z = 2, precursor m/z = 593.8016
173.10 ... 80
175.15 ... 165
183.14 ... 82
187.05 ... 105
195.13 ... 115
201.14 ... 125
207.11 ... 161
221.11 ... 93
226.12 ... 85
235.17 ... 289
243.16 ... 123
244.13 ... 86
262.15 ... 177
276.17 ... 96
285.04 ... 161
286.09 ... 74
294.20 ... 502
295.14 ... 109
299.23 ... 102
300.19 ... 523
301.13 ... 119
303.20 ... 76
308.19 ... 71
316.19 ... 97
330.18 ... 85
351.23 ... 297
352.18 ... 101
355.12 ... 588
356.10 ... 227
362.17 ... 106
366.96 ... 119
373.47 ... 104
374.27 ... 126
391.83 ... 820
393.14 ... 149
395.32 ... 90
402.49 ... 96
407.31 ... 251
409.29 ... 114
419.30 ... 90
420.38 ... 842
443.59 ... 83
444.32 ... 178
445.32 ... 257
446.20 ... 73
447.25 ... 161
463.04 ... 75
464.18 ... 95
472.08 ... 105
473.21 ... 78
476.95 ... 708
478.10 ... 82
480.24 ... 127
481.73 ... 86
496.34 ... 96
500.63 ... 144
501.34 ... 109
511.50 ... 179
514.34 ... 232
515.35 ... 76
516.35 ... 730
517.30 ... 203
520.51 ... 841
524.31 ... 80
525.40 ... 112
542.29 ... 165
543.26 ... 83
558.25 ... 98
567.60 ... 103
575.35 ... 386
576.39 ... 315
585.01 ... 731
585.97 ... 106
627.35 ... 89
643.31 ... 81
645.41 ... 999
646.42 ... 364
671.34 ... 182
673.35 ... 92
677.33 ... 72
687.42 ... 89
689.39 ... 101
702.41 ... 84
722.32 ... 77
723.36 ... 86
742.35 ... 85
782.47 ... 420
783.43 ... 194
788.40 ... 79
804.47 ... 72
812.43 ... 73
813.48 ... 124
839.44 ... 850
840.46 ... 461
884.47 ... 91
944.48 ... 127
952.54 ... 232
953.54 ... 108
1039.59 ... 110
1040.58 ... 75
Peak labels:
* 175.15 = y1
* 303.20 = y2
* 374.27 = y3
* 445.32 = y4
* 516.35 = y5
* 645.41 = y6
* 782.47 = y7
* 391.83 = y7++
* 839.44 = y8
* 420.38 = y8++
* 952.54 = y9
* 476.95 = y9++
* 1039.59 = y10
* 520.51 = y10++
* 235.17 = b2
* 542.29 = b5
* 671.34 = b6
* 742.35 = b7
* 813.48 = b8
* 884.47 = b9
* 627.35 = y6-H2O
* 330.18 = b3-H2O
* 524.31 = b5-H2O
* 207.11 = a2
* 585.01 = parent-H2O++
* 446.20 = y4 isotope
* 517.30 = y5 isotope
* 646.42 = y6 isotope
* 783.43 = y7 isotope
* 840.46 = y8 isotope
* 953.54 = y9 isotope
* 1040.58 = y10 isotope
Leading candidate: FSLGHEAAAQR 99%
Theoretical neutral mass: 1185.5891 Da
Cleavages seen: 10 of 10
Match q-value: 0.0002
Measured neutral mass: 1185.589 Da

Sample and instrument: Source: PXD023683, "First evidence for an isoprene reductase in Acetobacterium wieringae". Recorded for this sample: organism: enrichment culture (Acetobacterium wieringae and Comamonas sp.); material: cells; medium: H2/bicarbonate minimal medium; treatment: no isoprene; time: 10 days. Cleaved with trypsin. These are HCD spectra acquired on Orbitrap Fusion Lumos. Fragment tolerance: 0.5 m/z.